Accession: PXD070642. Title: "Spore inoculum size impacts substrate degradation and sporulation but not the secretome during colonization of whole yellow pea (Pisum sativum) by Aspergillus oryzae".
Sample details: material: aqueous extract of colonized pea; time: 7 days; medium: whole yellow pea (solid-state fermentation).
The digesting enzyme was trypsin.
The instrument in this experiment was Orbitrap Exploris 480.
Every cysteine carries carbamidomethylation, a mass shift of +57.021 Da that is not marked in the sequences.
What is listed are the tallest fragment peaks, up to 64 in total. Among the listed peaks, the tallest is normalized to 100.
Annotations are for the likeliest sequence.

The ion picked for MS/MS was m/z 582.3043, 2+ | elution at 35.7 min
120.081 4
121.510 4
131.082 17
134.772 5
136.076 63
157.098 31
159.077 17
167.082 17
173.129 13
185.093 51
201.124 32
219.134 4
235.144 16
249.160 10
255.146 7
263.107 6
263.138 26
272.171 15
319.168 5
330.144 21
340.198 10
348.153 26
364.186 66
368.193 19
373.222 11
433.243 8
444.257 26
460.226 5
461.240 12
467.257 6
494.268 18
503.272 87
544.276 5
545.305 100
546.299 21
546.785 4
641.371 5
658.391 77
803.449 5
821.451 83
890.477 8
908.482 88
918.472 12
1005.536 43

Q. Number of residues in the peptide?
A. 11 residues.

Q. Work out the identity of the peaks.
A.
ion	m/z
y5	545.305
y8	908.482
y9^2	503.272
y7	821.451
y6	658.391
internal SYL	364.186
immonium Y	136.076
internal SP	185.093
y9	1005.536
internal SP-CO	157.098
internal PSY	348.153
y4	444.257
internal PSY-H2O	330.144
y9-H2O^2	494.268
b2	159.077
internal SP-H2O	167.082
a2	131.082
y2	272.171
internal PSYL	461.240
y3	373.222
y8-H2O	890.477
y2-NH3	255.146
y7-H2O	803.449
y10^2	546.785

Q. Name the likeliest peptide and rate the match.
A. ASPSYLTATPR 99%

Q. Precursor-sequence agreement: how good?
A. Theory gives m/z 582.3064; the error is then -3.6 ppm.

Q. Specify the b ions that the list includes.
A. b2.

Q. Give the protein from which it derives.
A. Beta-galactosidase A (lacA, Q2UCU3, Aspergillus oryzae), residues 391 to 401.